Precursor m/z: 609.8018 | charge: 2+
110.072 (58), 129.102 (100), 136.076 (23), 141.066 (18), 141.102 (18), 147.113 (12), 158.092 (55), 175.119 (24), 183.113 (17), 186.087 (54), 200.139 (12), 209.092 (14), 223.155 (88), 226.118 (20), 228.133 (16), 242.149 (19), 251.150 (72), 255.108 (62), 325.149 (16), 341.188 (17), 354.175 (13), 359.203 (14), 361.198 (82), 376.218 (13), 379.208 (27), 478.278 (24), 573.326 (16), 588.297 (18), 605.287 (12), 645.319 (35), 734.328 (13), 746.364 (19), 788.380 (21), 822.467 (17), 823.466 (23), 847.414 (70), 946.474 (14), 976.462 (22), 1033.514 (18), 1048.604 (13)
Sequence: NASVTTGPDAASK
How sure: 0.99
Not ruled out: none close
Chemical formula: C49H83N15O21; Monoisotopic mass: 1217.5888 Da; Precursor mass error: +0.2 ppm; Bonds covered: 8 of 12; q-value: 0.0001; Source protein: Small ribosomal subunit protein uS10m (mrp-10, Q7RYL4); Residues: 35-47; Protein's organism: Neurospora crassa; Precursor neutral mass: 1217.589 Da; Order not fixed by the main ion series: N1-A2, P8-D9, A10-S12
Peak assignments: 129.102 y1-H2O, 147.113 y1, 158.092 a2, 186.087 b2, 255.108 b3-H2O, 354.175 b4-H2O, 376.218 y4, 588.297 y6, 645.319 y7, 746.364 y8, 847.414 y9, 946.474 y10, 1033.514 y11

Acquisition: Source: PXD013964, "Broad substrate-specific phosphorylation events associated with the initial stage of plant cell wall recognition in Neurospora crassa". The analysed material came from Neurospora crassa. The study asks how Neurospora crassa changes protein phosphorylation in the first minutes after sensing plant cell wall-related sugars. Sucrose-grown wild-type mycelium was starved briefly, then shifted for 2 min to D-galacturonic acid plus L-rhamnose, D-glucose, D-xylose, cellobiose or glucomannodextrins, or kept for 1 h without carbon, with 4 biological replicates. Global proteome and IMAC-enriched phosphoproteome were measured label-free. Sample conditions: strain: FGSC 2489; genotype: wild type; medium: Vogel's salts, pre-grown on 2% sucrose; treatment: glucomannodextrins; dose: 2 mM; time: 2 minute. Proteolytic enzyme: trypsin. What were the spectra measured on? Q Exactive.